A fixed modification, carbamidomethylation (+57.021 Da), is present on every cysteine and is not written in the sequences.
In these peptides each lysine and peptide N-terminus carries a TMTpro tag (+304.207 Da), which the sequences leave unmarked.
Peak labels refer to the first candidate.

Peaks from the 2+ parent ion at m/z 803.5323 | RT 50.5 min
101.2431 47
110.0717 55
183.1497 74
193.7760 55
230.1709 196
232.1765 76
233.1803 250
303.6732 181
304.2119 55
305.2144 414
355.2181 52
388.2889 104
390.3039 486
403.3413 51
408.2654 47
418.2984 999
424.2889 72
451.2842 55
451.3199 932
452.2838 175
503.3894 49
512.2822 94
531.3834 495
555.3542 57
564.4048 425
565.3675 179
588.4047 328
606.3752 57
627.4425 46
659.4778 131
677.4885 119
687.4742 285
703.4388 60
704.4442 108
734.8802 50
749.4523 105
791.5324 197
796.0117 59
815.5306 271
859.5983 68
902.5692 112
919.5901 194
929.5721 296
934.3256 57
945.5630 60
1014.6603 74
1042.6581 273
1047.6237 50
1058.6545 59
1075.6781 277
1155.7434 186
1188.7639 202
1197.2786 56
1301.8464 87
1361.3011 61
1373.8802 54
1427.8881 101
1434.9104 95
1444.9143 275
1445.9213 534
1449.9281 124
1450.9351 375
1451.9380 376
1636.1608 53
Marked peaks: intact tag (305.2144); a1 (390.3039); b1 (418.2984); y1 (451.3199); a2 (503.3894); b2 (531.3834); y2 (564.4048); b3 (588.4047); y3-H2O (659.4778); y3 (677.4885); b4 (687.4742); y4 (791.5324); b5 (815.5306); y5-NH3 (902.5692); y5 (919.5901); b6 (929.5721); a7 (1014.6603); b7 (1042.6581); y7-NH3 (1058.6545); y7 (1075.6781); b8 (1155.7434); y8 (1188.7639)
Best match: LIGVQNLLK (99%)
PTMs: only the fixed ones
Calculated mass: 1605.0475 Da
Backbone bonds with an ion: 8 of 8
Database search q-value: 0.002
Neutral mass: 1605.050 Da
Specificity: one end was not made by the enzyme
Residues the ladder does not order: none

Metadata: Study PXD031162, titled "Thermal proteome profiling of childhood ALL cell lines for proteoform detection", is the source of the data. The biological material was derived from Homo sapiens. Conditions of this sample: material: cells; health: childhood B cell precursor acute lymphoblastic leukemia; extract: soluble protein after heat treatment; fraction: 56. Cleavage enzyme: trypsin. Fragmentation: HCD; instrument: Q Exactive HF.